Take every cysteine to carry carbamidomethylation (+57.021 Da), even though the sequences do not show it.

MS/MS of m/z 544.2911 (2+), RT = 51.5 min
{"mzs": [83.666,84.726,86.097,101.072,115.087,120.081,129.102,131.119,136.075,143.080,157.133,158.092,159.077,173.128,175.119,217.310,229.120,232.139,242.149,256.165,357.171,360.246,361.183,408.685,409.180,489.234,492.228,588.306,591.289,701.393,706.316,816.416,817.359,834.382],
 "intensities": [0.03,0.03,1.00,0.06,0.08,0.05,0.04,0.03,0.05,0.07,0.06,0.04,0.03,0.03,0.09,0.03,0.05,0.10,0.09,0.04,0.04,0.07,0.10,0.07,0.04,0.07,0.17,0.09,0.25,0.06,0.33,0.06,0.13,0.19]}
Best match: ASLDLVENAR (secure, 99%)
Mods: none
Theoretical neutral mass: 1086.5669 Da
Error: +0.7 ppm
Intensity explained: 39%
Bonds covered: 6 of 9
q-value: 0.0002
Taxon: Streptococcus pneumoniae
Peak labels:
86.10 → Imm-L/I
158.09 → y1-NH3+
159.08 → b2+
175.12 → y1+
489.23 → y4+
588.31 → y5+
701.39 → y6+
816.42 → y7+
Probably co-isolated: AAIQDVMEGR (2+, m/z 545.27): b2+ 143.08, y2+ 232.14, b3+ 256.17, y3+ 361.18, y5+ 591.29, y6+ 706.32

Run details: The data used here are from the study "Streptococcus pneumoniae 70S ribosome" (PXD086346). Species sampled: Streptococcus pneumoniae TIGR4. Recorded for this sample: strain: TIGR4; material: purified 70S ribosome; extract: in-gel trypsin digest, three gel slices. Protease used: trypsin. Instrument: Q Exactive HF.